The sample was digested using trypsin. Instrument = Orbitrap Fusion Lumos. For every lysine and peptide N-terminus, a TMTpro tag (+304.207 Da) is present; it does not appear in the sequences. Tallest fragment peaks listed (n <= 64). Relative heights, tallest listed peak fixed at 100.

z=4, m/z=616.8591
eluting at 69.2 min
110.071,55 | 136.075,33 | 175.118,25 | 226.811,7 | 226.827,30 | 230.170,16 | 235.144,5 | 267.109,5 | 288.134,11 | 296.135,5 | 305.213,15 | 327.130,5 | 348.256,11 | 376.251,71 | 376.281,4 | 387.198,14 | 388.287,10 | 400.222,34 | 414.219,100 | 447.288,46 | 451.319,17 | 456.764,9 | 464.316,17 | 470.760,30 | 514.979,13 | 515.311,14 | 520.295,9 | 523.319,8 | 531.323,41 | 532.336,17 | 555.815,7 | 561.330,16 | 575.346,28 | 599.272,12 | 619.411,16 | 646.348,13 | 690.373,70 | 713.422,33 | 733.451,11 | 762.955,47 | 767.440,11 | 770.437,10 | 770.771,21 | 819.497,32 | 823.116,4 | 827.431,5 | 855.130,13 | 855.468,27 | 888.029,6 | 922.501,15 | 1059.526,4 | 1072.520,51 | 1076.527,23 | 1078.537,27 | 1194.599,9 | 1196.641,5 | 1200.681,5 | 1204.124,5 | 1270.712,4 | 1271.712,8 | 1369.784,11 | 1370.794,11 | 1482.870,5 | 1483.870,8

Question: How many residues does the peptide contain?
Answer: 17 residues.

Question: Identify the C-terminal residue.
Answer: R, arginine.

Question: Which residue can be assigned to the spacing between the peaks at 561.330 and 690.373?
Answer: The gap is 129.043, which matches glutamate (E), residue mass 129.043.

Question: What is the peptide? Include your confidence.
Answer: AGQEHLVAKYLDGVTVR, 99%

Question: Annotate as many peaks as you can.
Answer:
110.071,imm H
136.075,imm Y
175.118,y1
267.109,int EH
305.213,tag ion
348.256,a1
376.251,b1
414.219,b5++
470.760,b6++
514.979,b9+++
515.311,b9+++ isotope
520.295,b7++
531.323,y5
555.815,b8++
561.330,b3
646.348,y6
690.373,b4
713.422,y10++
762.955,y11++
819.497,y12++
827.431,b5
888.029,y13++
922.501,y8

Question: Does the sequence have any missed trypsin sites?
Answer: The enzyme failed to cut after K9, giving a count of 1.